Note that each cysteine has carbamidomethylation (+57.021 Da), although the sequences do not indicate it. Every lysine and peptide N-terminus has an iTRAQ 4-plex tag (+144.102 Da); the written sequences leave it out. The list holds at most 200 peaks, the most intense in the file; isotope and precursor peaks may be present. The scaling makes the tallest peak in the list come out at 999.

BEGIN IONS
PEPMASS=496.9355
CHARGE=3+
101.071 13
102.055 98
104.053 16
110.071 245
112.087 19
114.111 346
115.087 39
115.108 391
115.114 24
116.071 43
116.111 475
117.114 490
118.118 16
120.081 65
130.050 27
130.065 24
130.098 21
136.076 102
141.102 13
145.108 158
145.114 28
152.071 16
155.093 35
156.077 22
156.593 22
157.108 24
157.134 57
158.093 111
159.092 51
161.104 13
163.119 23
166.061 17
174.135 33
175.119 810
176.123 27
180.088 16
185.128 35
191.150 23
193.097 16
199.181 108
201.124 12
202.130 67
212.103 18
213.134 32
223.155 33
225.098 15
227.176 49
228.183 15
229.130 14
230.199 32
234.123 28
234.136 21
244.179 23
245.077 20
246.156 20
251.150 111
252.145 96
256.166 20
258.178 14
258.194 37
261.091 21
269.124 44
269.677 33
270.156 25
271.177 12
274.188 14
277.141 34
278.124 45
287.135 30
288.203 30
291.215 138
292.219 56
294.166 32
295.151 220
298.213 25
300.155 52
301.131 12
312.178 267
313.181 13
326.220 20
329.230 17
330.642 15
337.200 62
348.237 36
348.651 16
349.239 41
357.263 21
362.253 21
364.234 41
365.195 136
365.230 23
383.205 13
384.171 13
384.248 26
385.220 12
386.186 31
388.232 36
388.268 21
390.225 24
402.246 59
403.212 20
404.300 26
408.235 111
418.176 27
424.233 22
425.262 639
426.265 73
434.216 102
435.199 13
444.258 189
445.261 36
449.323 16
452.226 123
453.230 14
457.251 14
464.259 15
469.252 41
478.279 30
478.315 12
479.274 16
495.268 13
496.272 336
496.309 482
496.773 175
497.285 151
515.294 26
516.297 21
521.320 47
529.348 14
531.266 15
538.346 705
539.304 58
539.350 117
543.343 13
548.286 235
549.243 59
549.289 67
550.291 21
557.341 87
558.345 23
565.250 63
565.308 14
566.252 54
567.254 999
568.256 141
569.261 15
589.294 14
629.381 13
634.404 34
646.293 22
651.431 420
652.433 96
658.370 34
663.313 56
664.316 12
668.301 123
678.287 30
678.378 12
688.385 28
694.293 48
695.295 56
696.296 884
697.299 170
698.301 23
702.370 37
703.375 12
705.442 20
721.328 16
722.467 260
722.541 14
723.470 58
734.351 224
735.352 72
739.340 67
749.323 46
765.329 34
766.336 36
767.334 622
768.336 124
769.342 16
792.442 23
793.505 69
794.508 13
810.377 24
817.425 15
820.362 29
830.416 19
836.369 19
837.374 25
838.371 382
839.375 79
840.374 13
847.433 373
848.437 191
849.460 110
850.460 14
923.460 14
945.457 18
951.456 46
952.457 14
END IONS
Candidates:
1. GYSDEAALILHR 99%
Mods: only the fixed ones | Elemental formula: C63[13C]3H105N18[15N]O20 | Calculated monoisotopic mass: 1487.7854 Da | Precursor error: -0.5 ppm | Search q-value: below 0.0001 | Protein's organism: Mus musculus | Stretches of unproven order: none
Annotation: imm. E (102.055), imm. H (110.071), imm. R-17 (112.087), tag reporter (114.111), tag reporter (115.108), tag reporter (115.114), tag reporter (116.111), tag reporter (117.114), tag reporter 13C (118.118), imm. Y (136.076), intact tag (145.108), y2(2+) (156.593), y1-18 (157.108), int. AL-28 (157.134), y1-17 (158.093), a1 (174.135), y1 (175.119), y1 13C (176.123), int. AL (185.128), int. LI-28 (199.181), b1 (202.130), y3(2+) (213.134), int. LH-28 (223.155), int. LI (227.176), int. DE (245.077), int. LH (251.150), int. AAL (256.166), y4(2+) (269.677), y2-18 (294.166), y2-17 (295.151), int. ALI (298.213), y2 (312.178), y2 13C (313.181), y5(2+) (326.220), a2 (337.200), int. ILH (364.234), b2 (365.195), y3-17 (408.235), a3 (424.233), y3 (425.262), y3 13C (426.265), b3-18 (434.216), b3 (452.226), b3 13C (453.230), y4-17 (521.320), y4 (538.346), y4 13C (539.350), b4-18 (549.243), b4 (567.254), b4 13C (568.256), b4 13C2 (569.261), y5-17 (634.404), y5 (651.431), y5 13C (652.433), a5 (668.301), b5-18 (678.287), b5 (696.296), b5 13C (697.299), b5 13C2 (698.301), y6-17 (705.442), y6 (722.467), y6 13C (723.470), a6 (739.340), b6-18 (749.323), b6 (767.334), b6 13C (768.336), b6 13C2 (769.342), y7 (793.505), y7 13C (794.508), a7 (810.377), b7-18 (820.362), b7 (838.371), b7 13C (839.375), b7 13C2 (840.374), a8 (923.460), b8 (951.456), b8 13C (952.457)

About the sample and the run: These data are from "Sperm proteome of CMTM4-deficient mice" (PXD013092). Taxon: Mus musculus. The sample: material: sperm; itraq mix: Cmtm4 knockout and wild type. Digestion of the proteins employed trypsin. The peptides were measured on Q Exactive.